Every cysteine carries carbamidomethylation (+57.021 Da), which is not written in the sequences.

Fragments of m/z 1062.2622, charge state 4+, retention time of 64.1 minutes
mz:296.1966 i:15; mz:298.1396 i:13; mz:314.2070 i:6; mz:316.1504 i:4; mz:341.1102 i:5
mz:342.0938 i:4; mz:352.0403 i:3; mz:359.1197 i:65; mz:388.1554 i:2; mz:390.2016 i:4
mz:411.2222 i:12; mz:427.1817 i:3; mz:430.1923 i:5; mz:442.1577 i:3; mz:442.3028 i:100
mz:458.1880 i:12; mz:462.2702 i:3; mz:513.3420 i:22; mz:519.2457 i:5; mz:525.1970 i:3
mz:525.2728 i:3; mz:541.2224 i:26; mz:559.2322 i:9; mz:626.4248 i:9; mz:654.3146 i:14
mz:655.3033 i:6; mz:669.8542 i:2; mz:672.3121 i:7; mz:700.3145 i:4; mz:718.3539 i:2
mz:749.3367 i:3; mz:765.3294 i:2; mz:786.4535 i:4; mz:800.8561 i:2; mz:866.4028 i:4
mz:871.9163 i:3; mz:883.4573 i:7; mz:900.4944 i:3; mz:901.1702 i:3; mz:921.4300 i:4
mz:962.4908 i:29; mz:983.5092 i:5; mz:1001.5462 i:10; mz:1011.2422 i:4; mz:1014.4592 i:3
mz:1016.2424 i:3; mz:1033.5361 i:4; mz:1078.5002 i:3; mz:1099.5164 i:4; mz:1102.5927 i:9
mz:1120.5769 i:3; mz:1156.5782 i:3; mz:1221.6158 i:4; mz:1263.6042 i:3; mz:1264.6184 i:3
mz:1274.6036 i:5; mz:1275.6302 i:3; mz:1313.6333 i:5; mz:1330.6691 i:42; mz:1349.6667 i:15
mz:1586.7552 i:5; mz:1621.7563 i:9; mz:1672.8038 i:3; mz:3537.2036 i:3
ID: NEDVTIVMGVNEDQFDAERHVIISNASCTTNCLAPVVK, 90%
PTMs: only the fixed ones
Calculated mass: 4245.0140 Da
Matched intensity: 67%
Bonds covered: 15 of 37
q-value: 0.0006
Matched peaks: 296.1966 [internal PVV], 298.1396 [internal DVT-H2O], 314.2070 [internal VTI], 316.1504 [internal DVT], 341.1102 [b3-H2O], 342.0938 [b3-NH3], 359.1197 [b3], 430.1923 [a4], 442.3028 [y4], 458.1880 [b4], 513.3420 [y5], 541.2224 [b5-H2O], 559.2322 [b5], 626.4248 [y6], 654.3146 [b6-H2O], 655.3033 [b6-NH3], 672.3121 [b6], 786.4535 [y7], 883.4573 [y8-NH3], 900.4944 [y8], 1001.5462 [y9], 1033.5361 [y19-H2O^2], 1102.5927 [y10], 1120.5769 [y20^2], 1263.6042 [y34^3], 1349.6667 [y12], 1621.7563 [y15], 1672.8038 [y30^2]

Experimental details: Cleaved with trypsin.